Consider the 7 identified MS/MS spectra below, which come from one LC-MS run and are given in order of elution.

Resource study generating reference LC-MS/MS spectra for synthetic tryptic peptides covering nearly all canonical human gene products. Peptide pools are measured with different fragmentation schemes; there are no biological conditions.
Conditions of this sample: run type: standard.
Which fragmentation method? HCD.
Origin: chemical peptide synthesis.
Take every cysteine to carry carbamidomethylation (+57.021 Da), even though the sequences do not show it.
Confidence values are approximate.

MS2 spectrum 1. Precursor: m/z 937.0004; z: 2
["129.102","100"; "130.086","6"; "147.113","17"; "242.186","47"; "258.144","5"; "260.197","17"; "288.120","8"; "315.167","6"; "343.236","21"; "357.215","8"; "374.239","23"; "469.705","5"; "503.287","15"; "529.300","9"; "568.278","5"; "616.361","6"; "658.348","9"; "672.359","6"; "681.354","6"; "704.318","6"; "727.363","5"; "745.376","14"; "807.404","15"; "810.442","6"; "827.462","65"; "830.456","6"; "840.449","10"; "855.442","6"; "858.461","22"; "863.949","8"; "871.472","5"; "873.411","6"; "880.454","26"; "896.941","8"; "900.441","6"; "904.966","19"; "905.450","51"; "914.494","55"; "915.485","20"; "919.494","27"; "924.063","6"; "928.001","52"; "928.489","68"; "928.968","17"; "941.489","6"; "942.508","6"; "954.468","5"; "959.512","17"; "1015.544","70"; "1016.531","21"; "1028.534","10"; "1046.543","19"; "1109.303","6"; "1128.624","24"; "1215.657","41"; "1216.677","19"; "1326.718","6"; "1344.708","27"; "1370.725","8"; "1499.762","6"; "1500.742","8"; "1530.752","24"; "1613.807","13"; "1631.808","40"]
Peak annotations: 129.102 (y1-H2O), 130.086 (y1-NH3), 147.113 (y1), 242.186 (b2), 260.197 (y2), 288.120 (TGE internal), 343.236 (b3), 357.215 (y3-NH3), 374.239 (y3), 503.287 (y4), 529.300 (b5), 568.278 (PNLEN internal), 616.361 (y5), 658.348 (b6), 681.354 (PNLENL internal), 727.363 (b7-H2O), 745.376 (b7), 807.404 (b15²⁺), 810.442 (y7-NH3), 827.462 (y7), 840.449 (b8-H2O), 855.442 (b16-NH3²⁺), 858.461 (b8), 863.949 (b16²⁺), 880.454 (y16²⁺), 914.494 (y8), 928.001 (precursor-H2O²⁺), 928.489 (precursor-NH3²⁺), 941.489 (b9-H2O), 959.512 (b9), 1015.544 (y9), 1028.534 (b10-H2O), 1046.543 (b10), 1128.624 (y10), 1215.657 (y11), 1344.708 (y12), 1370.725 (b13), 1499.762 (b14), 1530.752 (y14), 1613.807 (b15), 1631.808 (y15)
Proposed sequence: LKTGEESLTSPNLENLK (99%)

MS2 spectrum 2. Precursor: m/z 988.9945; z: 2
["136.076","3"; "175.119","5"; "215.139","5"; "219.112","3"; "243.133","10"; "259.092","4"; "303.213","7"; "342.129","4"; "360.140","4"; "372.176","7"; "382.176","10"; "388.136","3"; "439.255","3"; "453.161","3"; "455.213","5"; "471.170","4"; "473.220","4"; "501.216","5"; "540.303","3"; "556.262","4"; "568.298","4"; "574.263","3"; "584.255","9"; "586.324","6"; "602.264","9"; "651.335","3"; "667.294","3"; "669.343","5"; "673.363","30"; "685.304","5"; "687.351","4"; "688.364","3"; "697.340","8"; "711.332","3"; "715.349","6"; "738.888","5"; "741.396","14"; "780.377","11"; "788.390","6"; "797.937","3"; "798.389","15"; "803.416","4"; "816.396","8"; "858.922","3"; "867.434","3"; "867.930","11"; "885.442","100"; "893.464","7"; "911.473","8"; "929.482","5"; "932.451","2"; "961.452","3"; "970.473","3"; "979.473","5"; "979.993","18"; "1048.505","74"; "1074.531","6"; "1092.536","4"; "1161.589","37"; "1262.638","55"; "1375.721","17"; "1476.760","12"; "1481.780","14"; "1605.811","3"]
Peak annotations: 136.076 (Imm-Y), 175.119 (y1), 215.139 (a2), 243.133 (b2), 259.092 (EE internal), 303.213 (y2), 342.129 (EET-H2O internal), 360.140 (EET internal), 372.176 (b3), 388.136 (EEE internal), 473.220 (a4), 501.216 (b4), 584.255 (b5-H2O), 602.264 (b5), 673.363 (y6), 687.351 (a6), 688.364 (y12²⁺), 697.340 (b6-H2O), 715.349 (b6), 738.888 (y13²⁺), 788.390 (y7), 798.389 (b7-H2O), 803.416 (y14²⁺), 816.396 (b7), 858.922 (y15-H2O²⁺), 867.434 (y8-H2O), 867.930 (y15²⁺), 885.442 (y8), 911.473 (b8-H2O), 929.482 (b8), 932.451 (y16²⁺), 979.993 (precursor-H2O²⁺), 1048.505 (y9), 1074.531 (b9-H2O), 1092.536 (b9), 1161.589 (y10), 1262.638 (y11), 1375.721 (y12), 1476.760 (y13), 1605.811 (y14)
Proposed sequence: LEEETLTLYPDSGPEKR (99%)

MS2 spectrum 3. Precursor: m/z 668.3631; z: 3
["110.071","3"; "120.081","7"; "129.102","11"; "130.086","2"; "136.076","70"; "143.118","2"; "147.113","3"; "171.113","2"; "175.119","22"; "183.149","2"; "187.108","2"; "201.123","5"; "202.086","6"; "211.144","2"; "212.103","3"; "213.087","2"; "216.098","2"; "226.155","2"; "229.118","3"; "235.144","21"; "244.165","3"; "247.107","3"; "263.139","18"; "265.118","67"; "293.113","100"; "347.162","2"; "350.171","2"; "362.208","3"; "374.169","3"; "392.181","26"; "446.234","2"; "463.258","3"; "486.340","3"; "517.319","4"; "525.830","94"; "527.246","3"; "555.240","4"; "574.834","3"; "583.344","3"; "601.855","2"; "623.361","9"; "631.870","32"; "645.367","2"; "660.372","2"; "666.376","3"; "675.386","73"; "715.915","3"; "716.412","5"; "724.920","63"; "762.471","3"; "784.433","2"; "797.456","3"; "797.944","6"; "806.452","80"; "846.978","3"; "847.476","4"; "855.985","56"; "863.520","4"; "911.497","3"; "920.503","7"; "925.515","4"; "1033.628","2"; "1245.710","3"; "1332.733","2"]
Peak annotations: 110.071 (Imm-H), 136.076 (Imm-Y), 143.118 (GL-CO internal), 171.113 (GL internal), 175.119 (y1), 187.108 (VS internal), 201.123 (EV-CO internal), 213.087 (PD internal), 229.118 (EV internal), 235.144 (VY-CO internal), 263.139 (VY internal), 265.118 (a2), 293.113 (b2), 350.171 (YVS internal), 362.208 (VYV internal), 374.169 (b3-H2O), 392.181 (b3), 486.340 (y4), 517.319 (y9-NH3²⁺), 525.830 (y9²⁺), 555.240 (b4), 574.834 (y10-NH3²⁺), 583.344 (y10²⁺), 623.361 (y11-NH3²⁺), 631.870 (y11²⁺), 666.376 (y12-H2O²⁺), 675.386 (y12²⁺), 715.915 (y13-H2O²⁺), 716.412 (y13-NH3²⁺), 724.920 (y13²⁺), 762.471 (y6-NH3), 797.944 (y14-NH3²⁺), 806.452 (y14²⁺), 846.978 (y15-H2O²⁺), 847.476 (y15-NH3²⁺), 855.985 (y15²⁺), 863.520 (y7-NH3), 911.497 (y16-H2O²⁺), 920.503 (y16²⁺), 1033.628 (y9-NH3), 1245.710 (y11-NH3), 1332.733 (y12-NH3)
Proposed sequence: YEVYVSPDGLTHRLVVR (99%)

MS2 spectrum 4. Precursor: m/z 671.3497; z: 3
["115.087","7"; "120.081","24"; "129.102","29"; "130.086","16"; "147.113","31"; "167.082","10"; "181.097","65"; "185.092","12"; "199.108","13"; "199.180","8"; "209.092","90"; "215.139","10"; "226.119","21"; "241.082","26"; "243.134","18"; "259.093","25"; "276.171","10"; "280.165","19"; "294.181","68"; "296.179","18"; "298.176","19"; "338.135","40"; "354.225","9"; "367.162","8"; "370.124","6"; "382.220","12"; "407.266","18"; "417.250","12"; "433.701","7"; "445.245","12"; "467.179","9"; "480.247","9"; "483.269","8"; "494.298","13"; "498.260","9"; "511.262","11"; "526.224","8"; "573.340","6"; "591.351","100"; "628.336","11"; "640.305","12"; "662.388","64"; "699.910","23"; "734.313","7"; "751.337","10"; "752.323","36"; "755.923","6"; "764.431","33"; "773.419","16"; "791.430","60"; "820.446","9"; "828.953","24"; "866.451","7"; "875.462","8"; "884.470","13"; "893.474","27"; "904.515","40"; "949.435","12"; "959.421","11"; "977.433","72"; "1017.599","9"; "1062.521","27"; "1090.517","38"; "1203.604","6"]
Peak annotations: 120.081 (Imm-F), 129.102 (y1-H2O), 130.086 (y1-NH3), 147.113 (y1), 167.082 (PS-H2O internal), 185.092 (PS internal), 199.108 (a2), 209.092 (b2-H2O), 215.139 (LE-CO internal), 226.119 (PQ internal), 241.082 (EE-H2O internal), 243.134 (LE internal), 259.093 (EE internal), 276.171 (y2-H2O), 280.165 (PSL-H2O internal), 294.181 (y2), 296.179 (y5²⁺), 298.176 (PSL internal), 338.135 (b3-H2O), 382.220 (RPQ internal), 407.266 (y3), 445.245 (PSLF internal), 467.179 (b4-H2O), 494.298 (y4), 511.262 (ERPQ internal), 591.351 (y5), 628.336 (y16³⁺), 662.388 (y6), 699.910 (y12²⁺), 752.323 (b6-H2O), 755.923 (y13-NH3²⁺), 764.431 (y13²⁺), 773.419 (y7-H2O), 791.430 (y7), 820.446 (y14-NH3²⁺), 828.953 (y14²⁺), 884.470 (y15-H2O²⁺), 893.474 (y15²⁺), 904.515 (y8), 977.433 (b8-H2O), 1017.599 (y9), 1090.517 (b9-H2O), 1203.604 (b10-H2O)
Proposed sequence: EPEEERPQILEAPSLFK (99%)

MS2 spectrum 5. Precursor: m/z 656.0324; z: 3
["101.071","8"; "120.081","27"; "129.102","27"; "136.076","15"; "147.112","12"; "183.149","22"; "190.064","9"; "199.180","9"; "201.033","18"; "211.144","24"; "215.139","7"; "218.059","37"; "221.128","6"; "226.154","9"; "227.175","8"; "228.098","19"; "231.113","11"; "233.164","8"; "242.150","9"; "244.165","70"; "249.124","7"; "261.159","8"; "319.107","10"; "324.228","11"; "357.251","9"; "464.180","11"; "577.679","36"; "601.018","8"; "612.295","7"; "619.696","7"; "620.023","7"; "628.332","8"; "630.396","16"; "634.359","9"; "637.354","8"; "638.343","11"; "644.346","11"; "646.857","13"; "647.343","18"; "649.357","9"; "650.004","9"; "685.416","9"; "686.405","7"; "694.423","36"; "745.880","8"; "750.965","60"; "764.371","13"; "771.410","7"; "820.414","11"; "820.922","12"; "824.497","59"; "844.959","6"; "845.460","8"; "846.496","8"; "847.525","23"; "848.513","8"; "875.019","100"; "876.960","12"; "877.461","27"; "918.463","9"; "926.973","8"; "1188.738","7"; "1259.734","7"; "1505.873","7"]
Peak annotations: 101.071 (Imm-Q), 120.081 (Imm-F), 129.102 (y1-H2O), 136.076 (Imm-Y), 147.112 (y1), 183.149 (LP-CO internal), 190.064 (a2), 199.180 (LL-CO internal), 211.144 (LP internal), 215.139 (TL internal), 218.059 (b2), 221.128 (TF-CO internal), 226.154 (y2-H2O), 227.175 (LL internal), 231.113 (TF-H2O internal), 233.164 (FI-CO internal), 242.150 (IQ internal), 244.165 (y2), 249.124 (TF internal), 261.159 (FI internal), 319.107 (b3), 324.228 (LLP internal), 357.251 (y3), 630.396 (y11²⁺), 685.416 (y12-H2O²⁺), 694.423 (y12²⁺), 750.965 (y13²⁺), 824.497 (y14²⁺), 846.496 (y7), 875.019 (y15²⁺), 1188.738 (y10)
Proposed sequence: GCTFIQATLKYNVLLPK (99%)

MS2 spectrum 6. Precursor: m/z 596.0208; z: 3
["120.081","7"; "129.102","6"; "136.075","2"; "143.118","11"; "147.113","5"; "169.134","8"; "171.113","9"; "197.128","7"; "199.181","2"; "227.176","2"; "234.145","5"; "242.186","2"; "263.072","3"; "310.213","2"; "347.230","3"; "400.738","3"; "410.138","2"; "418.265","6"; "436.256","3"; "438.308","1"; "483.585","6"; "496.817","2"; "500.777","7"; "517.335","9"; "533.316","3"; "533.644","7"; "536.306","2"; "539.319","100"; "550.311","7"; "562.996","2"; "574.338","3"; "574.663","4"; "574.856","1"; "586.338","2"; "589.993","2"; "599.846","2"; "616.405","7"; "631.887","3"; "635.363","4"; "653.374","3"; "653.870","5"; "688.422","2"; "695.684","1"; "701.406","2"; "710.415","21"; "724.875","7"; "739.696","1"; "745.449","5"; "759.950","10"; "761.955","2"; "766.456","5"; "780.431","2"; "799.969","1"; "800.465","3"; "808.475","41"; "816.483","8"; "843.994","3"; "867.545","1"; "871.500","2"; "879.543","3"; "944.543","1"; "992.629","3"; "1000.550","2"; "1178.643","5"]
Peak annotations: 120.081 (Imm-F), 129.102 (y1-H2O), 143.118 (a2), 147.113 (y1), 169.134 (PV-CO internal), 171.113 (b2), 197.128 (PV internal), 234.145 (y2), 242.186 (LK internal), 310.213 (PVL internal), 347.230 (y3), 418.265 (y4), 438.308 (PVLK internal), 517.335 (y5), 539.319 (y15³⁺), 562.996 (y16³⁺), 616.405 (y6), 635.363 (b12²⁺), 653.870 (y12²⁺), 701.406 (y13-H2O²⁺), 710.415 (y13²⁺), 745.449 (y7), 759.950 (y14²⁺), 799.969 (y15-NH3²⁺), 808.475 (y15²⁺), 816.483 (y8), 843.994 (y16²⁺), 944.543 (y9), 1178.643 (y11)
Proposed sequence: VAPVLKSFQAEVVALSK (99%)

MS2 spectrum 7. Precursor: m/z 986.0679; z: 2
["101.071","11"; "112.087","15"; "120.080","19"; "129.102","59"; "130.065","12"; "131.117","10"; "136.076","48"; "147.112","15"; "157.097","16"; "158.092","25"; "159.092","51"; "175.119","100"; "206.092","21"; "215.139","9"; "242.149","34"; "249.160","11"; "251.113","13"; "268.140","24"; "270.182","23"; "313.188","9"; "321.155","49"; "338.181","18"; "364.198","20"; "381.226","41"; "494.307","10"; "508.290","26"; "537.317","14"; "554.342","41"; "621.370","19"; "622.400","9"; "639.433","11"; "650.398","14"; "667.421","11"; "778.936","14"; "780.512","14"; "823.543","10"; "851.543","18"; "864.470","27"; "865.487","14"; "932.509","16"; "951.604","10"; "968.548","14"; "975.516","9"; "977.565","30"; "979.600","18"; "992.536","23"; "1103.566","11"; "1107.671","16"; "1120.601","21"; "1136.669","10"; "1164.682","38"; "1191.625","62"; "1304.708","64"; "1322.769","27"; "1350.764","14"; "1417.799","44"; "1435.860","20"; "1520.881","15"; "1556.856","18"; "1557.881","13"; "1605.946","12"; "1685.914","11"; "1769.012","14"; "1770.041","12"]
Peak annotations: 101.071 (Imm-Q), 112.087 (Imm-R-NH3), 129.102 (a2), 136.076 (Imm-Y), 157.097 (b2), 158.092 (y1-NH3), 159.092 (Imm-W), 175.119 (y1), 242.149 (LQ internal), 270.182 (b3), 313.188 (LAQ internal), 321.155 (y2-NH3), 338.181 (y2), 508.290 (y4), 537.317 (b5-NH3), 554.342 (b5), 621.370 (y5), 639.433 (a6), 650.398 (b6-NH3), 667.421 (b6), 778.936 (y13-NH3²⁺), 780.512 (b7), 851.543 (b8), 864.470 (y7), 951.604 (a9), 975.516 (y8-NH3), 977.565 (precursor-NH3²⁺), 979.600 (b9), 992.536 (y8), 1103.566 (y9-NH3), 1107.671 (b10), 1120.601 (y9), 1164.682 (b11), 1191.625 (y10), 1304.708 (y11), 1322.769 (a12), 1350.764 (b12), 1417.799 (y12), 1520.881 (b14), 1556.856 (y13-NH3)
Proposed sequence: GVLQRILAQQGWLGLYR (99%)